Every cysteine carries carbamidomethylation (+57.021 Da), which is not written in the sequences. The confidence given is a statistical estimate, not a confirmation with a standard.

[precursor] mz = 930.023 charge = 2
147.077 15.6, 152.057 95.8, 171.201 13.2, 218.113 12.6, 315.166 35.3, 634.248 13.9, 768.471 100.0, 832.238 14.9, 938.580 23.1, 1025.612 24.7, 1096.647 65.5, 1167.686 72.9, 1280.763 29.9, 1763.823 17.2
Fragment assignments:
768.471	y7
938.580	y9 +GI
1025.612	y10 +S
1096.647	y11 +A
1167.686	y12 +A
1280.763	y13 +I
Assignment: YAVSSAIAASGIPALLQAR - 90%
Backbone bonds with an ion: 6 of 18; Taxon: Caenorhabditis elegans; Observed mass: 1858.031 Da; Stretches of unproven order: Y1-A6, G11-I12, P13-R19

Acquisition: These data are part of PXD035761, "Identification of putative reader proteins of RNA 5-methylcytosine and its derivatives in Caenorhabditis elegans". The origin of the sample is Caenorhabditis elegans. Sample conditions: material: whole worm lysate, RNA bait pulldown; time: gravid adult; medium: NGM plates with E. coli HB101. The proteins were cleaved with trypsin. Acquired on Q Exactive. The software merged each recognised isotope cluster into one peak at charge 1.